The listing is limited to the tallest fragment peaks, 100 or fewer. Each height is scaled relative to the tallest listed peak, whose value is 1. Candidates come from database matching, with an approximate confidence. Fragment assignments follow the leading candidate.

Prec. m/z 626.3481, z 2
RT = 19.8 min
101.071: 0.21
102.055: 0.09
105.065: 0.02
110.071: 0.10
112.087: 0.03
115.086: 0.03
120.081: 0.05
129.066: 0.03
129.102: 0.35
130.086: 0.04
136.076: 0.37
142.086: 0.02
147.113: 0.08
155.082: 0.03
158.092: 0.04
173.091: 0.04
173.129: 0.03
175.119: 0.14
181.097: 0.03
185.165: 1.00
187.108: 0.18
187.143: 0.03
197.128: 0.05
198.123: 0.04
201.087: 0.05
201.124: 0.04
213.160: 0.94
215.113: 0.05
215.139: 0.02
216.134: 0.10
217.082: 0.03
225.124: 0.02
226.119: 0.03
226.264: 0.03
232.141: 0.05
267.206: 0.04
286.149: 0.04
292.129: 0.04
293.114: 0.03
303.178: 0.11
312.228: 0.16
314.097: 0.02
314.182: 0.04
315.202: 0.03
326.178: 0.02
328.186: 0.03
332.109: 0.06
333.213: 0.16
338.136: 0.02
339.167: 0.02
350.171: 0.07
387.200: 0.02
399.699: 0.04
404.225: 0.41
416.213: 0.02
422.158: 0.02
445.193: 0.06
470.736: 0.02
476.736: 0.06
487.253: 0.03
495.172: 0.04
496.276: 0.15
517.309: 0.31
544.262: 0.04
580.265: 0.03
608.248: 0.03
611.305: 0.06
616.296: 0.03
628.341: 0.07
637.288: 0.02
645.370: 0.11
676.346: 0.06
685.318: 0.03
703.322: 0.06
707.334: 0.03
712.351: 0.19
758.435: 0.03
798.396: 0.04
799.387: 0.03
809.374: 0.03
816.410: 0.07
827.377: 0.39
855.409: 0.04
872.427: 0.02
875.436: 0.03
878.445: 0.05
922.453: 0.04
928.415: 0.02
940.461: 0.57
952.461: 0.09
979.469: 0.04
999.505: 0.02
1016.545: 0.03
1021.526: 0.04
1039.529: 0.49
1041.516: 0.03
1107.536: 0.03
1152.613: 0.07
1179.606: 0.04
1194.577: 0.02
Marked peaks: 147.113 (y1 +K); 333.213 (y2 +K[Carboxymethyl]); 496.276 (y3 +Y); 611.305 (y4 +D); 712.351 (y5 +T); 827.377 (y6 +D); 940.461 (y7 +L); 470.736 (y7++); 1039.529 (y8 +V); 1152.613 (y9 +L); 213.160 (b2 +VL); 312.228 (b3 +V); 129.102 (y1-H2O); 130.086 (y1-NH3); 315.202 (y2-H2O); 809.374 (y6-H2O); 922.453 (y7-H2O); 1021.526 (y8-H2O); 185.165 (a2); 217.082 (int(DT)); 314.097 (int(DTD-H2O)); 328.186 (int(VLD)); 332.109 (int(DTD)); 350.171 (int(YK[Carboxymethyl])); 445.193 (int(LDTD)); 495.172 (int(DTDY)); 136.076 (imm. Y)
Putative peptide: VLVLDTDYK[Carboxymethyl]K (prob. 0.75)

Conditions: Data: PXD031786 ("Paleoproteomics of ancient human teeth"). organism=Homo sapiens. Conditions of this sample: material: ancient tooth. The digest was prepared with trypsin. Run on Orbitrap Exploris 480.